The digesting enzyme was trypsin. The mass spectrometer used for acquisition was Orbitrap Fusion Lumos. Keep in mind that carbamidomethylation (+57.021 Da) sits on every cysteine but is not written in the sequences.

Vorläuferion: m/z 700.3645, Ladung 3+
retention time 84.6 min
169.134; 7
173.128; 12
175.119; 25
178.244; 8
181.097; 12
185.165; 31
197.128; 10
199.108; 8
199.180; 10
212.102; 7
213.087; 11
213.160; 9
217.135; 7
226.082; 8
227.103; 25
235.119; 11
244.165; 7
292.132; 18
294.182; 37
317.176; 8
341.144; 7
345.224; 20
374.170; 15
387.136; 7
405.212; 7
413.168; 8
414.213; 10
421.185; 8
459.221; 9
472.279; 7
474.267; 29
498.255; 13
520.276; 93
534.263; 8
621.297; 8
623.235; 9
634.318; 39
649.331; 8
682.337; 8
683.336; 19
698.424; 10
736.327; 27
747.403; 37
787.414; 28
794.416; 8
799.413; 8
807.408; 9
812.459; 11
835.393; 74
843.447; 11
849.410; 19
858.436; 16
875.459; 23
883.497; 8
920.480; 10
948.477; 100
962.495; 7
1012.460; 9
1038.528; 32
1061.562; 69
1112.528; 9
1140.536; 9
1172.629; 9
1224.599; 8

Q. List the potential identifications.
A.
1) VLDSPHGEIIYQLNPEFK (99%)

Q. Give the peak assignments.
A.
* 948.477 = b9
* 520.276 = y4
* 835.393 = b8
* 1061.562 = b10
* 634.318 = y5
* 294.182 = y2
* 747.403 = y6
* 1038.528 = y8
* 185.165 = a2
* 227.103 = internal PE
* 875.459 = y7
* 292.132 = internal YQ
* 858.436 = y7-NH3
* 374.170 = internal PEF
* 235.119 = internal PH
* 920.480 = a9
* 213.160 = b2
* 199.108 = internal PE-CO
* 421.185 = internal PHGE
* 649.331 = b6
* 794.416 = y13++
* 534.263 = internal PHGEI
* 405.212 = y3-H2O
* 212.102 = internal NP
* 341.144 = internal NPE

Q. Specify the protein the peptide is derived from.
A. Asparagine--tRNA ligase, cytoplasmic (g.26950, A0A1B6GQ09, Cuerna arida), residues 375 to 392.

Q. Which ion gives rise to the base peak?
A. m/z 948.477 is identified as b9, representing the first 9 residues (VLDSPHGEI), charge 1+.